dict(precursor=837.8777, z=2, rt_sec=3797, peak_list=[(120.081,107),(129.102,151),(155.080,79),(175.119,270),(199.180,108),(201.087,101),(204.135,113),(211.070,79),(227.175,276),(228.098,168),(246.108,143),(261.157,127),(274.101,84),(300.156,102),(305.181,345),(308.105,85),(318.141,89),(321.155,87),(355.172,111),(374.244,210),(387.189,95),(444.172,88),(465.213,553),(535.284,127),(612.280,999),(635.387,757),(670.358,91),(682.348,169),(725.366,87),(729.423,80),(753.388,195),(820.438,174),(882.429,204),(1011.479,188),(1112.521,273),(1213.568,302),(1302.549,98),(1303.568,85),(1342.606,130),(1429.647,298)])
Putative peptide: [Carbamidomethyl]-STSETTEEAFSSSVR
Estimated confidence: 65%
Other candidates: another sequence or form (prob. 35%)
Neutral mass: 1673.741 Da
Fragment matches: y1 = 175.119 | y5 = 535.284 | y6 = 682.348 | y7 = 753.388 | y8 = 882.429 | y9 = 1011.479 | y10 = 1112.521 | y11 = 1213.568 | y12 = 1342.606 | y13 = 1429.647 | b2 = 246.108 | b2-H2O = 228.098 | b4-H2O = 444.172 | imm F = 120.081

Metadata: The sample was sourced from Mus musculus. The sample: genotype: wild type. The peptides come from proteins digested with trypsin. Fragmentation: HCD; instrument: Q Exactive Plus.